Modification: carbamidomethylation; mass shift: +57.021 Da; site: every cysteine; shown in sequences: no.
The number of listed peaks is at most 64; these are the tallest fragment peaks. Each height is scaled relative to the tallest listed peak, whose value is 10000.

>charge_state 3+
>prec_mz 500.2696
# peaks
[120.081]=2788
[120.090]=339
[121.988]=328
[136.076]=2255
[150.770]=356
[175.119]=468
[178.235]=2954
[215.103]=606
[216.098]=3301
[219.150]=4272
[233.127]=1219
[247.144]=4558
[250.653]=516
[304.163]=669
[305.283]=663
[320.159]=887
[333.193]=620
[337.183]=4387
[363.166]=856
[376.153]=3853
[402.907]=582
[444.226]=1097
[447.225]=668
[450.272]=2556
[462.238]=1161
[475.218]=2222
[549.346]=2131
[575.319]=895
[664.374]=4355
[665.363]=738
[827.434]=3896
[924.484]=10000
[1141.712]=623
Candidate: VFSQLPYDVLW[Trp->Kynurenin]K
Certainty: 85%
Not ruled out: VFSQLPYDVIW[Trp->Kynurenin]K - 5%
The sequence fits with Ile and with Leu.
Intensity explained: 84%
Cleavages seen: 8 of 11
Residues whose order the peaks leave open: V1-F2, S3-Q4, W11-K12
What each peak is (first sequence):
120.081  F immonium
136.076  Y immonium
215.103  int. DV
216.098  int. SQ
219.150  a2+
247.144  b2+
320.159  y2-NH3+
337.183  y2+
363.166  int. FSQ
376.153  int. PYD
444.226  b4-H2O+
450.272  y3+
462.238  b4+
475.218  int. PYDV
549.346  y4+
575.319  b5+
664.374  y5+
827.434  y6+
924.484  y7+

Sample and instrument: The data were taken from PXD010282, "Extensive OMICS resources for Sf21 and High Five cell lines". Species listed for the study: Spodoptera frugiperda and Trichoplusia ni. The enzyme used for digestion was trypsin. Multiply charged fragments may be listed at their singly charged m/z, since the data were charge-deconvoluted.